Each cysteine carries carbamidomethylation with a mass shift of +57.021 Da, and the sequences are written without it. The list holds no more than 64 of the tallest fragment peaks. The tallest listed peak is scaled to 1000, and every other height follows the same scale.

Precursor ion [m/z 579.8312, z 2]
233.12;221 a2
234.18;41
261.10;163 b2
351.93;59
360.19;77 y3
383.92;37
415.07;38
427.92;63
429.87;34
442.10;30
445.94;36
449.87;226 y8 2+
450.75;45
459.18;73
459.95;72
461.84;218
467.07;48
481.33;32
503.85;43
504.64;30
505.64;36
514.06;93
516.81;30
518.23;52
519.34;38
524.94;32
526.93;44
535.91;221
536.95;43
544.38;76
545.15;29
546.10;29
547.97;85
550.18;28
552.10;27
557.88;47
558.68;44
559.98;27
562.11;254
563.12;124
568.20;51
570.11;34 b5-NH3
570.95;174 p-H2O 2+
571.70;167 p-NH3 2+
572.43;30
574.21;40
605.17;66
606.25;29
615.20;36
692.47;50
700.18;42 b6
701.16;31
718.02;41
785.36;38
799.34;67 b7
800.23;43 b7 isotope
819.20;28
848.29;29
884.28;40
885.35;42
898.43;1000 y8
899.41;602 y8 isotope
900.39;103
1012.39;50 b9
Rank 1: M[Oxidation]LPTQLVNVK [99%]
Monoisotopic mass: 1157.6478 Da; Backbone bonds with an ion: 4 of 9; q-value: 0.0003; Taxon: Escherichia coli; Precursor neutral mass: 1157.648 Da

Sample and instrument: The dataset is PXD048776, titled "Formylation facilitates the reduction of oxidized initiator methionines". The biological material was derived from Escherichia coli. The study asks how formylation or acetylation of initiator methionines affects their oxidation and their enzymatic reduction by methionine sulfoxide reductases. These two runs appear to be in vitro assays of a formylated MobB N-terminal substrate reduced by MsrA or by MsrB. Sample conditions: method: C18 nanoLC, Orbitrap Fusion Lumos, positive mode, DDA CID. Proteolysis was carried out with trypsin. Acquired with CID fragmentation. Low-resolution MS/MS; allow 0.5 m/z on fragment masses.